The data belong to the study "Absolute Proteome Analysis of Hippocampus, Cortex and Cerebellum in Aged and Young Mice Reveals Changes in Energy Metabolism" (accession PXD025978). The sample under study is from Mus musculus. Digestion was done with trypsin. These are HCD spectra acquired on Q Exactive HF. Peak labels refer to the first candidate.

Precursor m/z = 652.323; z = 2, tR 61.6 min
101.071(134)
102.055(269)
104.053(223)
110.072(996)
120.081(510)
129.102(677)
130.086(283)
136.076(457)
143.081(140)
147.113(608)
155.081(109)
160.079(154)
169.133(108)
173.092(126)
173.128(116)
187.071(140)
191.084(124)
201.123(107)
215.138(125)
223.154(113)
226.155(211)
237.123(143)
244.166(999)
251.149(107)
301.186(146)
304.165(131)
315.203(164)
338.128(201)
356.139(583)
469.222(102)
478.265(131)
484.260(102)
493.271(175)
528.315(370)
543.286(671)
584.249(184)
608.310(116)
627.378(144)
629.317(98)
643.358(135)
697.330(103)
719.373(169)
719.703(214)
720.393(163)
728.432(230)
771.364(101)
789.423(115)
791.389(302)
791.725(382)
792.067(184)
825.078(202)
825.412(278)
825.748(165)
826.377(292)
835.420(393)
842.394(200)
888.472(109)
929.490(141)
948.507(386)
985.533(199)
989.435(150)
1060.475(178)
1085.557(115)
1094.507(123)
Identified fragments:
147.113,y1 +K
244.166,y2 +P
315.203,y3 +A
478.265,y4 +Y
720.393,y6 +IE
835.420,y7 +D
948.507,y8 +L
1085.557,y9 +H
543.286,y9++
356.139,b3 +SMH
469.222,b4 +L
584.249,b5 +D
697.330,b6 +I
826.377,b7 +E
989.435,b8 +Y
1060.475,b9 +A
129.102,y1-H2O
130.086,y1-NH3
226.155,y2-H2O
338.128,b3-H2O
191.084,a2
223.154,internal HL-CO
251.149,internal HL
102.055,immonium E
104.053,immonium M
110.072,immonium H
136.076,immonium Y
Proposed sequence: SMHLDIEYAPK - confident, 99%
Residues the ladder does not order: S1-M2